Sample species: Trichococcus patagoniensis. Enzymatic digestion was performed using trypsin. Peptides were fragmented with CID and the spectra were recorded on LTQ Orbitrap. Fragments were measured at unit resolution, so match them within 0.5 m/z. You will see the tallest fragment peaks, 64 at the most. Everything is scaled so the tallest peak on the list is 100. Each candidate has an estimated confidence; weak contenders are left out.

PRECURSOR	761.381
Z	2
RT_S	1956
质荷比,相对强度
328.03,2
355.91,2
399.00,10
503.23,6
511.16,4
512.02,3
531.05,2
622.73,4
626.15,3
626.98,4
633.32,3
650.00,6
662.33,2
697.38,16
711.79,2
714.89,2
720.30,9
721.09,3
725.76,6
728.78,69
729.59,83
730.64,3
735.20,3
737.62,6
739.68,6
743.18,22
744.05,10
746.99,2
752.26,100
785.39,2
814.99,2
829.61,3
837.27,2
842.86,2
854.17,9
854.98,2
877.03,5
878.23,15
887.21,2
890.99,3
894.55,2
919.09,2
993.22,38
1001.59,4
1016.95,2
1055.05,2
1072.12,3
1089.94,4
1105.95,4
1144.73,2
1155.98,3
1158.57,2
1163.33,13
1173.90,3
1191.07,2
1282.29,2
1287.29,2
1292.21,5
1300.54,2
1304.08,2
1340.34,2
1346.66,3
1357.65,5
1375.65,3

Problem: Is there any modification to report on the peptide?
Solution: Yes - oxidation on M9.

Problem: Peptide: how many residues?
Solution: Peptide length = 14 residues.

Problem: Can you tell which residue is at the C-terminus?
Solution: Lysine, i.e. K.

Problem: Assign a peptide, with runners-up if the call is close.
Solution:
1. QTEGLDDLM[Oxidation]ATLAK 0.99

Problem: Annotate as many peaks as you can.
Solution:
y5: 503.23
y6: 650.00
y8: 878.23
y9: 993.22
y11: 1163.33
y13++: 697.38
b4-NH3: 399.00
b5-H2O: 511.16
b6-H2O: 626.15
b6-NH3: 626.98
b8-H2O: 854.17
b10-H2O: 1072.12
precursor-H2O++: 752.26
b8-H2O M+1: 854.98

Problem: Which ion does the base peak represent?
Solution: m/z 752.26: precursor-H2O++, the whole peptide after loss of water.